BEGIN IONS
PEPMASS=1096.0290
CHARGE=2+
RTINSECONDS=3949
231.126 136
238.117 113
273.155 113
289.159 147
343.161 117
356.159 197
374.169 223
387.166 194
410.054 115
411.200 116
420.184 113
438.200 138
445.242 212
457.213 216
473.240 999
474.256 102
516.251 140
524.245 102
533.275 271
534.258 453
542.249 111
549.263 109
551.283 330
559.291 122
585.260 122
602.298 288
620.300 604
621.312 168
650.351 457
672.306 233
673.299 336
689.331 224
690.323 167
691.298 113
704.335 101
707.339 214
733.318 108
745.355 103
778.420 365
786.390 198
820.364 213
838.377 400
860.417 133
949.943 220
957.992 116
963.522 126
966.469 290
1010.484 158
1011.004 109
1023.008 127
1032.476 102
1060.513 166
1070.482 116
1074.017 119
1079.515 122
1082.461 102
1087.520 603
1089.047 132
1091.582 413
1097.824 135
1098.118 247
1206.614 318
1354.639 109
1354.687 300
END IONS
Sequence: ATSNVFSMFDQK(cam)QVQEFK
Chance of being right: 90%
Modifications: carbamidomethylation on K12; Formula: C97H147N25O31S; Theoretical neutral mass: 2190.0416 Da; Error: +0.9 ppm; Matched intensity: 58%; Backbone bonds with an ion: 13 of 17; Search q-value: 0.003; Observed mass: 2190.043 Da; Residues whose order the peaks leave open: T2-S3, Q15-K18
Ions assigned: 356.159 [b4-H2O] | 374.169 [b4] | 445.242 [a5] | 473.240 [b5] | 533.275 [y4-H2O] | 534.258 [y4-NH3] | 551.283 [y4] | 602.298 [b6-H2O] | 620.300 [b6] | 650.351 [y5] | 689.331 [b7-H2O] | 690.323 [b7-NH3] | 707.339 [b7] | 778.420 [y6] | 786.390 [y12^2] | 820.364 [b8-H2O] | 838.377 [b8] | 963.522 [y7] | 966.469 [y15^2] | 1060.513 [y17^2] | 1082.461 [b10-H2O] | 1087.520 [parent-NH3^2] | 1091.582 [y8] | 1206.614 [y9]

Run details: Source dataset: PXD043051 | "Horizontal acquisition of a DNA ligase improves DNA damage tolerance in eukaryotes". Taxon: Adineta vaga. The sample: material: whole animal soluble protein extract. The digest was prepared with trypsin. Recorded on timsTOF Pro.